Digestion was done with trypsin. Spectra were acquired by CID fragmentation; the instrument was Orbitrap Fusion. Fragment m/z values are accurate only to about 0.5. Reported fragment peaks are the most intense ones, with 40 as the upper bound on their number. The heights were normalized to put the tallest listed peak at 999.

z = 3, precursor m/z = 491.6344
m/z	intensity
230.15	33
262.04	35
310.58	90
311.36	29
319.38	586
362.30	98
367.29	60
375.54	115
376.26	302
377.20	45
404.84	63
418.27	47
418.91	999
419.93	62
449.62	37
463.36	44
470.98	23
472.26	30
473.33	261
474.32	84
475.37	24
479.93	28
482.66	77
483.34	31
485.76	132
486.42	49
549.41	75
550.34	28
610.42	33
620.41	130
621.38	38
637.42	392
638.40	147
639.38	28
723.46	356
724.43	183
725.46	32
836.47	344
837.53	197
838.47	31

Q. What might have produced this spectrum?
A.
1. (tmt)-EPPGLIFNK(tmt) - 98%

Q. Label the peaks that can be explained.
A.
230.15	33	n/a
262.04	35	n/a
310.58	90	n/a
311.36	29	n/a
319.38	586	y_3^2
362.30	98	b_5^2
367.29	60	n/a
375.54	115	y_4^2
376.26	302	y_1
377.20	45	y_1 isotope
404.84	63	n/a
418.27	47	n/a
418.91	999	b_6^2
419.93	62	n/a
449.62	37	n/a
463.36	44	n/a
470.98	23	n/a
472.26	30	y_2-H2O
473.33	261	y_2-NH3
474.32	84	y_2-NH3 isotope
475.37	24	n/a
479.93	28	n/a
482.66	77	n/a
483.34	31	n/a
485.76	132	parent-H2O^3
486.42	49	n/a
549.41	75	n/a
550.34	28	n/a
610.42	33	b_4
620.41	130	y_3-NH3
621.38	38	y_3-NH3 isotope
637.42	392	y_3
638.40	147	y_3 isotope
639.38	28	n/a
723.46	356	b_5
724.43	183	b_5 isotope
725.46	32	n/a
836.47	344	b_6
837.53	197	b_6 isotope
838.47	31	n/a

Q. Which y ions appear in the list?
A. y1, y3 and y4.

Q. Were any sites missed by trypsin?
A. The peptide contains none.